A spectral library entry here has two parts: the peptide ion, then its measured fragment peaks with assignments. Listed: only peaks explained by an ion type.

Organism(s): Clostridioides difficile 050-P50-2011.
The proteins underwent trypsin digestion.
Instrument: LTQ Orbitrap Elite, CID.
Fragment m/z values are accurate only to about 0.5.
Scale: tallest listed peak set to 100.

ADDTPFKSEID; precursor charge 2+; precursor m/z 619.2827
247.14; 10 y2,
302.13; 6 b3,
385.14; 9 b4-H2O,
403.12; 36 b4,
496.33; 24 b9++,
552.91; 100 b10++,
591.42; 5 y5,
610.18; 38 prec-H2O++,
775.33; 12 b7,
776.29; 6 b7 13C,
835.42; 81 y7,
836.43; 25 y7 13C,
936.47; 7 y8,
991.44; 68 b9,
992.45; 27 b9 13C,
1104.54; 11 b10,
1105.63; 8 b10 13C
Probability: 99%

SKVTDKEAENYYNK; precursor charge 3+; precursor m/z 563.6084
424.38; 5 y3,
531.26; 9 b5,
534.92; 14 y13+++,
551.56; 9 b10++,
580.04; 9 y9++,
637.51; 11 y10++,
688.10; 35 y11++,
701.44; 8 y5,
737.59; 100 y12++,
772.09; 8 b13++
Probability: 99%